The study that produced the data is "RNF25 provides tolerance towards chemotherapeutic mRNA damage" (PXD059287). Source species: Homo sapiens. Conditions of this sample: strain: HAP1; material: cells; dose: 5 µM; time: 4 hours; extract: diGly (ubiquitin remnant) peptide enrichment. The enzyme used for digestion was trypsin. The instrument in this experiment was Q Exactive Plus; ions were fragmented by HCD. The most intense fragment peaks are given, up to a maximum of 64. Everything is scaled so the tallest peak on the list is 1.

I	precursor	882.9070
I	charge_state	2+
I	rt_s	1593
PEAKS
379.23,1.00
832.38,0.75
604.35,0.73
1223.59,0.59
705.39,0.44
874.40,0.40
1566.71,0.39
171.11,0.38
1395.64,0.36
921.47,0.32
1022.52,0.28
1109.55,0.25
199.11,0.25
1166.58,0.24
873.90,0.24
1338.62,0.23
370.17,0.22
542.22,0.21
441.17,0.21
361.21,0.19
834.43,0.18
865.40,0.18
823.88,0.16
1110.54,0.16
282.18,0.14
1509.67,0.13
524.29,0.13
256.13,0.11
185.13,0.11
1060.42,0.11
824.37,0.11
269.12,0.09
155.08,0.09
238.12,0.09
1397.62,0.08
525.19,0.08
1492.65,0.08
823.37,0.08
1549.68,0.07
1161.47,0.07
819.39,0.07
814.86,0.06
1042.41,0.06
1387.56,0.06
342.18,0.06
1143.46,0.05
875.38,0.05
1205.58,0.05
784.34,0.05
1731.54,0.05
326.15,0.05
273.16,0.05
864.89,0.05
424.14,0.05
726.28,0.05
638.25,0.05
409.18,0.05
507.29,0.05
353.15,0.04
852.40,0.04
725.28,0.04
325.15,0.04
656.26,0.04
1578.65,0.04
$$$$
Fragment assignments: y1 = 185.13, y2 = 282.18, y3 = 379.23, y4 = 507.29, y5 = 604.35, y6 = 705.39, y7 = 834.43, y8 = 921.47, y9 = 1022.52, y10 = 1109.55, y11 = 1166.58, y12 = 1223.59, y13 = 1338.62, y14 = 1395.64, y15 = 1509.67, y16 = 1566.71, y17^2+ = 832.38, b2 = 199.11, b3 = 256.13, b4 = 370.17, b6 = 542.22, b8 = 656.26, b12 = 1060.42, b13 = 1161.47, y12-18 = 1205.58, y15-17 = 1492.65, y16-17 = 1549.68, y17-18^2+ = 823.37, b3-18 = 238.12, b4-17 = 353.15, b5-18 = 409.18, b6-17 = 525.19, b8-18 = 638.25, b9-18 = 725.28, b12-18 = 1042.41, b13-18 = 1143.46, a2 = 171.11, a4 = 342.18, p-18^2+ = 873.90, int. PG = 155.08, int. PGN = 269.12, int. PGNG = 326.15, int. PGNGD = 441.17, p-18^2+ 13C = 874.40
Leading candidate: TPGNGDGGSTSETPQPPR[Label:13C(6)15N(4)]
Certainty: very strong, 99%
Molecular formula: C64[13C]6H111N19[15N]4O30 | Calculated mass: 1763.7950 Da | Mass error: +2.5 ppm | Share of listed intensity explained: 85% | Backbone bonds with an ion: 17 of 17 | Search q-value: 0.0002 | Taxon: Homo sapiens | Order not fixed by the main ion series: none